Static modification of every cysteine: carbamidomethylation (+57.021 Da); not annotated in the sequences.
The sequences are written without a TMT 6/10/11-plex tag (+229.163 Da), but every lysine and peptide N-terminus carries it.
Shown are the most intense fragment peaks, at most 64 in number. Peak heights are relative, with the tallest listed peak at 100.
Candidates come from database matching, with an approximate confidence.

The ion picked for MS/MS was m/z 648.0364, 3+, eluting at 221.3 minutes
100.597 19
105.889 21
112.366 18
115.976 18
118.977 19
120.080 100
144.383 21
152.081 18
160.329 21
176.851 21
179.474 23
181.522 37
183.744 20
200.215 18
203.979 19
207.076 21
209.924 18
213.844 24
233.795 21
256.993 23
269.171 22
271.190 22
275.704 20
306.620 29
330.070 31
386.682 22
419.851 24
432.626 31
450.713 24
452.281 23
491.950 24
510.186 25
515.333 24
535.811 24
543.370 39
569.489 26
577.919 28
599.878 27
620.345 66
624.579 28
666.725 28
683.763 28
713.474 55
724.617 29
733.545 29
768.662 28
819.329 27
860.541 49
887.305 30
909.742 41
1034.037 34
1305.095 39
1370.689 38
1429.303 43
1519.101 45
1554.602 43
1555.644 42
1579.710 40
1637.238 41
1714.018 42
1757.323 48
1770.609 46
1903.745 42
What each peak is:
| m/z | ion |
|---|---|
| 620.345 | y3 |
| 543.370 | b3 |
| 713.474 | b5 |
| 860.541 | b6 |
| 120.080 | Imm-F |
Match: LTVIGFFESVEDK
ID confidence: 0.90
Competing matches: none
Elemental formula: C85[13C]8H146N16[15N]2O26
Matched intensity: 16%
Cleavages seen: 4 of 12
Protein match: Protein disulfide-isomerase (MGAL_10B042352, A0A8B6BL85)
Organism: Mytilus galloprovincialis
Precursor neutral mass: 1941.087 Da
Order taken from the database: L1-V3, I4-G5, F7-V10, E11-K13

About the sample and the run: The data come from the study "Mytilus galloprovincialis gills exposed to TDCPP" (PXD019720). The sample was taken from Mytilus galloprovincialis. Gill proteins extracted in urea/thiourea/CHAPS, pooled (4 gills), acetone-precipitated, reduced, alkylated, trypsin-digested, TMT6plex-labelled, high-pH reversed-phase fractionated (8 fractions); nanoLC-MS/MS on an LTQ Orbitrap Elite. Conditions of this sample: run type: fraction series; material: gills; mixed conditions: control, solvent control (acetone) and TDCPP 10 µg/L at 7 and 28 days; extract: high pH reversed-phase peptide fraction; fraction: fraction 6. Digestion: trypsin. The experiment used LTQ Orbitrap Elite as its mass spectrometer.